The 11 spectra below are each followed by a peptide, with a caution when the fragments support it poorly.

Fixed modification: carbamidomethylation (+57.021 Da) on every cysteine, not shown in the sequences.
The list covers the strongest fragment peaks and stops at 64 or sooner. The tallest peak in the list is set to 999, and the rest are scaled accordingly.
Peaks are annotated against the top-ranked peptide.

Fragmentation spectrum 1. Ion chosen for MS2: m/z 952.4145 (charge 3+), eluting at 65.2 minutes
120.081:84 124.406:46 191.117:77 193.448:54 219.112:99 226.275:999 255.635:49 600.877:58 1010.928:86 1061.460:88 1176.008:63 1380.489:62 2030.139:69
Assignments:
120.081	imm F
191.117	a2
219.112	b2
1010.928	y18^2+
1061.460	y19^2+
1380.489	y12
Shortlist:
  FASAEEVTGQVEVKDEDEEDAEDTGR: 60%
  something else: 40%
Precursor neutral mass: 2854.222 Da

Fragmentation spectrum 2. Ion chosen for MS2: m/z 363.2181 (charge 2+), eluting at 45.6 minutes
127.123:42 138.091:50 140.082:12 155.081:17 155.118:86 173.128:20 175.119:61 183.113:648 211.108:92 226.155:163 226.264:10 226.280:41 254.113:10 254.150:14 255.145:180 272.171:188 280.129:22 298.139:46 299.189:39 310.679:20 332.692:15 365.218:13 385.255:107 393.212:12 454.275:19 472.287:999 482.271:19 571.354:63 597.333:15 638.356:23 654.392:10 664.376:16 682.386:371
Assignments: none
Shortlist: unknown
Precursor neutral mass: 724.422 Da

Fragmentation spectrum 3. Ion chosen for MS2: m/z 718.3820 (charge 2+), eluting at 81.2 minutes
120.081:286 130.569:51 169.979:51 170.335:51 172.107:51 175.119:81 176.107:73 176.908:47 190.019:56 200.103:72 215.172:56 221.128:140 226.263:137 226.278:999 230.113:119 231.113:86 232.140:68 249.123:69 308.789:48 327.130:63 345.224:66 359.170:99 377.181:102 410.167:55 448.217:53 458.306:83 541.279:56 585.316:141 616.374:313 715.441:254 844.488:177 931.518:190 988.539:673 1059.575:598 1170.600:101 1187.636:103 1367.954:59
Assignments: none
Shortlist: unknown
Precursor neutral mass: 1434.749 Da

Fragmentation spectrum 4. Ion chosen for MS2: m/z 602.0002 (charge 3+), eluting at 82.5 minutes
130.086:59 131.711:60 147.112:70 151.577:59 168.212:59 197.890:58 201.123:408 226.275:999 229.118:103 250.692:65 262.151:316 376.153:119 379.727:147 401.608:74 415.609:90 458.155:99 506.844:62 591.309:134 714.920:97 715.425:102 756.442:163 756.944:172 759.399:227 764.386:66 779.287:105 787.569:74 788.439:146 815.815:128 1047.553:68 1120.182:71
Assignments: none
Shortlist: not identified
Precursor neutral mass: 1802.979 Da

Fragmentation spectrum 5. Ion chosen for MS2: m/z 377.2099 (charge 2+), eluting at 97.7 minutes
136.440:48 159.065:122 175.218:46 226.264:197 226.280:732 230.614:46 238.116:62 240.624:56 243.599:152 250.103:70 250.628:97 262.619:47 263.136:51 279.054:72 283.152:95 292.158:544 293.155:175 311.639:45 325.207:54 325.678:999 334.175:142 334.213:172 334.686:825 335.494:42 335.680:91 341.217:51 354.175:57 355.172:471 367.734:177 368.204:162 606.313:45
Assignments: none
Shortlist: unassigned
Precursor neutral mass: 752.405 Da

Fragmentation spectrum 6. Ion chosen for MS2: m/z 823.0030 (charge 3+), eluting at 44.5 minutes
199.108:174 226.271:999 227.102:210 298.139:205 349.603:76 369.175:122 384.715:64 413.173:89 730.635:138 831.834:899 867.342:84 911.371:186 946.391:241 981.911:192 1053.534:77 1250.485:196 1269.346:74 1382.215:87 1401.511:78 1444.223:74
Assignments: none
Shortlist: no peptide assigned
Precursor neutral mass: 2465.987 Da

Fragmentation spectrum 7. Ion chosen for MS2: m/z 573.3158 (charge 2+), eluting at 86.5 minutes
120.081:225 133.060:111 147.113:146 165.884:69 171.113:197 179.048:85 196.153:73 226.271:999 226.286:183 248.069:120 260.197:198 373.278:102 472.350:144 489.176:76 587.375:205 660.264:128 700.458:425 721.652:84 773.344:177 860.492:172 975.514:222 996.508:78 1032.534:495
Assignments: none
Shortlist: no confident match
Precursor neutral mass: 1144.617 Da

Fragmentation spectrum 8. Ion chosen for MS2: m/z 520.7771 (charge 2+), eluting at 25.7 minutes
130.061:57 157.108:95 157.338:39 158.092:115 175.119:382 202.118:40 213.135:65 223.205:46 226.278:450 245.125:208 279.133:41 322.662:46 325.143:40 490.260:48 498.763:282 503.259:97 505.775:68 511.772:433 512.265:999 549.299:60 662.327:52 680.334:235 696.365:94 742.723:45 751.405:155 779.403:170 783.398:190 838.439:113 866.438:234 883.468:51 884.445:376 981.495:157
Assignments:
157.108	y1-18
158.092	y1-17
175.119	y1
245.125	y2-17
511.772	precursor-18^2+
512.265	precursor-17^2+
696.365	y6
751.405	a7
779.403	b7
783.398	y7
838.439	a8
866.438	b8
884.445	y8
Shortlist:
  RTSYTIGSR: 95%
PTMs: none | Calculated mass: 1039.5411 Da | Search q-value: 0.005 | Precursor neutral mass: 1039.540 Da | Residues the ladder does not order: Y4-G7

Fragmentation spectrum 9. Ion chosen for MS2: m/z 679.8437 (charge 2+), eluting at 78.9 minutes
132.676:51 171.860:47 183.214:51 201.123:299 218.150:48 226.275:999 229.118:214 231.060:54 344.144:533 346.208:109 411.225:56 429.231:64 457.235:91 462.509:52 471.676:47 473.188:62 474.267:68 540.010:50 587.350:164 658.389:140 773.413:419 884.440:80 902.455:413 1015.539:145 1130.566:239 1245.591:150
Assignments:
201.123	a2
229.118	b2
344.144	b3
1015.539	y8
1130.566	y9
Shortlist:
  DIDDYVHRIGR: 30%
  something else: 70%
Precursor neutral mass: 1357.673 Da

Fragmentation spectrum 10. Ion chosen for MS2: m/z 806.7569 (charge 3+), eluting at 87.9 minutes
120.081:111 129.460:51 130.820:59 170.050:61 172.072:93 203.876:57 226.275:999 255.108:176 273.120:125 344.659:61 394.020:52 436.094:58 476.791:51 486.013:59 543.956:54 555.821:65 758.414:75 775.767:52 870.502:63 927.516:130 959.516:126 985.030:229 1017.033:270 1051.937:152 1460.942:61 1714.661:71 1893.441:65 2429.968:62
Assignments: none
Shortlist: unassigned
Precursor neutral mass: 2417.249 Da

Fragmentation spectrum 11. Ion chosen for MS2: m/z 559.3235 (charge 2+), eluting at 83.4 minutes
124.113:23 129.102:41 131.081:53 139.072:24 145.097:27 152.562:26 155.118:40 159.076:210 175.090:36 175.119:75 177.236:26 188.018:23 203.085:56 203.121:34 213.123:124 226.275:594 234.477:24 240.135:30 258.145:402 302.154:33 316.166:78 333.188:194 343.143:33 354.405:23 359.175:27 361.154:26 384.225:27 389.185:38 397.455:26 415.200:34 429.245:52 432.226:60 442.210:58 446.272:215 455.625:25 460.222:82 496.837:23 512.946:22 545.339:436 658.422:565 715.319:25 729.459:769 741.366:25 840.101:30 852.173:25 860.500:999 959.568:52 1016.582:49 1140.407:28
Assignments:
175.119	y1
240.135	int(TGV-18)
258.145	int(TGV)
343.143	b3-18
361.154	b3
432.226	a4
442.210	b4-18
460.222	b4
545.339	y5
658.422	y6
Shortlist:
  SCLVLTGVLR: 50%
  something else: 50%
Precursor neutral mass: 1116.632 Da

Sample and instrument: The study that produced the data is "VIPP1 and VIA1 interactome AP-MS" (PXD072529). Species listed for the study: Synechocystis sp. PCC 6803 and Chlamydomonas reinhardtii. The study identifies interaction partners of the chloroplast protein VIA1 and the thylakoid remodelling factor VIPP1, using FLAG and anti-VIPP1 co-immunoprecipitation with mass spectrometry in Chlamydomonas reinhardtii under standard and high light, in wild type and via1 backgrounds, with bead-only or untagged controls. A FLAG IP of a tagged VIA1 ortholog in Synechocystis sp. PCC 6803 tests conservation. Experimental condition: extract: co-immunoprecipitation eluate, in-gel trypsin digest. The sample was digested using trypsin. The peptide ions were fragmented by HCD.